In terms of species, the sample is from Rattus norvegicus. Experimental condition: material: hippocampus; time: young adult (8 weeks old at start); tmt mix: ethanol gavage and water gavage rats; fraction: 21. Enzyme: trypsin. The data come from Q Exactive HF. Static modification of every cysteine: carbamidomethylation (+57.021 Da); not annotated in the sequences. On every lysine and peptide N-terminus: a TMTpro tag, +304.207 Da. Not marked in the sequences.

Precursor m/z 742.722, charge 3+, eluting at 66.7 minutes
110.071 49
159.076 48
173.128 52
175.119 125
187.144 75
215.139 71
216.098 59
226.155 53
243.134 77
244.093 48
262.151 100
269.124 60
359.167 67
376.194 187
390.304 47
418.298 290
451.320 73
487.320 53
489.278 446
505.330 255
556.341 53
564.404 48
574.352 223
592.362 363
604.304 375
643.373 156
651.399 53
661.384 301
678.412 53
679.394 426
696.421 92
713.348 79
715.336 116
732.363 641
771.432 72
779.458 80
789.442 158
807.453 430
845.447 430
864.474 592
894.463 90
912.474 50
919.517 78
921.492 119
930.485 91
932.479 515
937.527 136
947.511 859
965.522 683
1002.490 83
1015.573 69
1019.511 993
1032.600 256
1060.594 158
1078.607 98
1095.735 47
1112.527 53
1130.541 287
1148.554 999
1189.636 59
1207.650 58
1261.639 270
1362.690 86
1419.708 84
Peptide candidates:
1) LSSSQGTIESSLQDINSR, 0.99
PTMs: only the fixed ones | Source protein: Serine/threonine-protein kinase TBK1 (Tbk1, D4A7D3) | Position in protein: 508-525 | Protein's organism: Rattus norvegicus | Neutral mass: 2225.144 Da
Assignments:
y1	175.119
y2	262.151
y3	376.194
y4	489.278
y5	604.304
y6	732.363
y7	845.447
y8	932.479
y9	1019.511
y10	1148.554
y11	1261.639
y12	1362.690
y13	1419.708
b1	418.298
b2	505.330
b3	592.362
b4	679.394
b5	807.453
b6	864.474
b7	965.522
b8	1078.607
b9	1207.650
y3-17	359.167
y6-17	715.336
y9-17	1002.490
y10-18	1130.541
b2-18	487.320
b3-18	574.352
b4-18	661.384
b5-18	789.442
b7-18	947.511
b8-18	1060.594
b9-18	1189.636
a1	390.304
a4	651.399
a5	779.458
a7	937.527
int(GT)	159.076
int(TI-28)	187.144
int(TI)	215.139
int(SQ)	216.098
int(IE)	243.134
int(QD)	244.093